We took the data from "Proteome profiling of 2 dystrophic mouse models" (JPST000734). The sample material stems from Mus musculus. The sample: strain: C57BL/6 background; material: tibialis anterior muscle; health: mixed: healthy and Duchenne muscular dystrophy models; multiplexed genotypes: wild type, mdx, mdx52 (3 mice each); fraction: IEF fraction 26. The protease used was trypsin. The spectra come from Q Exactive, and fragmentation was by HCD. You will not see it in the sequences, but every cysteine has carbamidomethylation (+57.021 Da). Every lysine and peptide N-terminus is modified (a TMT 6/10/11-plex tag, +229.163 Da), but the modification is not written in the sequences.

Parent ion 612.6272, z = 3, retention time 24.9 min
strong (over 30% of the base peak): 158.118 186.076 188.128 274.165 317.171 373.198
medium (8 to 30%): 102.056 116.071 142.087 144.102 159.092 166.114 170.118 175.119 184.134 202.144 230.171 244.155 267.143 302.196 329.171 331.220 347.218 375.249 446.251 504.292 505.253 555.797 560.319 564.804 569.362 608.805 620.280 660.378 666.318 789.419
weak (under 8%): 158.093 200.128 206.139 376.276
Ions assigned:
mz,ion
175.119,y1+
230.171,intact tag
505.253,y4+
159.092,Imm-W
608.805,b8++
102.056,Imm-E
620.280,y5+
666.318,b9++
569.362,b3-NH3+
158.093,y1-NH3+
Suggested sequence: SLREEQEDDGSWR [90%]
Mods: only the fixed ones | Chemical formula: C73[13C]4H119N22[15N]O29 | Precursor error: -2.8 ppm | Matched intensity: 20% | Bonds covered: 3 of 12 | Protein match: GRB10-interacting GYF protein 1 (Gigyf1, Q99MR1) | Position in protein: 200-212 | Organism: Mus musculus | Measured neutral mass: 1834.860 Da | Residues whose order the peaks leave open: S1-D8, G10-W12